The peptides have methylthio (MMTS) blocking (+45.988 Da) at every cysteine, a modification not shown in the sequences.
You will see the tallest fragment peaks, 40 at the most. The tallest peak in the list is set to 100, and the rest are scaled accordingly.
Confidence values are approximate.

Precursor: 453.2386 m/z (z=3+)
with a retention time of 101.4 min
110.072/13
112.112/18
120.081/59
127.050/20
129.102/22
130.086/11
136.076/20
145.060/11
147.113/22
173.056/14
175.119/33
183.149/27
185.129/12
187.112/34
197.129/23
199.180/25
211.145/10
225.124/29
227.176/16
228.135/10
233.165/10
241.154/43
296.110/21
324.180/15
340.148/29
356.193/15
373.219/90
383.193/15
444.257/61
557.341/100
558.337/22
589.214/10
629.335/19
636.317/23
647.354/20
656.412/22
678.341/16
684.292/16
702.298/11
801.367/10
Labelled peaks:
y1 +R 175.119
y3 +PT 373.219
y3^2 187.112
y4 +A 444.257
y5 +L 557.341
y6 +V 656.412
b2 +GD 173.056
b6 589.214
b7 +L 702.298
b8 +V 801.367
y3-NH3 356.193
b7-H2O 684.292
a2 145.060
internal PI-CO 183.149
internal LA 185.129
internal PI 211.145
internal DGPI 383.193
What it could be: {"GDGPICLVLAPTR": "99%"}
Theoretical neutral mass: 1356.6894 Da
Precursor mass error: +3.4 ppm
Intensity explained: 49%
Residues the ladder does not order: G1-D2, G3-C6, P11-T12

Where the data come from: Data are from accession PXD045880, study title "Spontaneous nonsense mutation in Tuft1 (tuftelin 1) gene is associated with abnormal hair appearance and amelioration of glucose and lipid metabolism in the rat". In terms of species, the sample is from Rattus norvegicus. Experimental condition: strain: BXH6 recombinant inbred; material: liver; genotype: wild type. Digestion: trypsin. Recorded with HCD fragmentation (instrument: Orbitrap Exploris 480).